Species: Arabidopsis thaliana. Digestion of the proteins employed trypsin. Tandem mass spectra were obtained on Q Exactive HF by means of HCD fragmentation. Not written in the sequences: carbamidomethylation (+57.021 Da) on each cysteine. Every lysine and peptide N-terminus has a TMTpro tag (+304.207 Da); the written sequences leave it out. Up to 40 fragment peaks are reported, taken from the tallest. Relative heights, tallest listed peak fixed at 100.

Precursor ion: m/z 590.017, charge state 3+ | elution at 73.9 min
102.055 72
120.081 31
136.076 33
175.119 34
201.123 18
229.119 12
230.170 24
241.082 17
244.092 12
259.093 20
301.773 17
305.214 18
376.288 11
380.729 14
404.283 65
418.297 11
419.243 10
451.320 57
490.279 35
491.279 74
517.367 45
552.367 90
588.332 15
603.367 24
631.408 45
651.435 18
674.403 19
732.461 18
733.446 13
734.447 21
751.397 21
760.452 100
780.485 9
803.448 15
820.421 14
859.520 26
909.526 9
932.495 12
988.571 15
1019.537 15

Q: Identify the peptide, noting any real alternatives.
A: VINEVEEVTK (high, 99%)

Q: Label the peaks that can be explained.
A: 451.32: y1; 552.37: y2; 651.44: y3; 780.49: y4; 909.53: y5; 404.28: b1; 517.37: b2; 631.41: b3; 760.45: b4; 859.52: b5; 988.57: b6; 376.29: a1; 732.46: a4; 201.12: internal VT; 229.12: internal EV; 241.08: internal EE-18; 244.09: internal NE; 259.09: internal EE; 102.06: imm E; 305.21: cleaved tag
Likely co-fragmented peptide: GEPYSEEAIALMR, 3+, precursor 590.64. Ions: 175.12: y1; 419.24: y3; 490.28: y4; 491.28: b2; 588.33: b3; 603.37: y5; 674.40: y6; 751.40: b4; 803.45: y7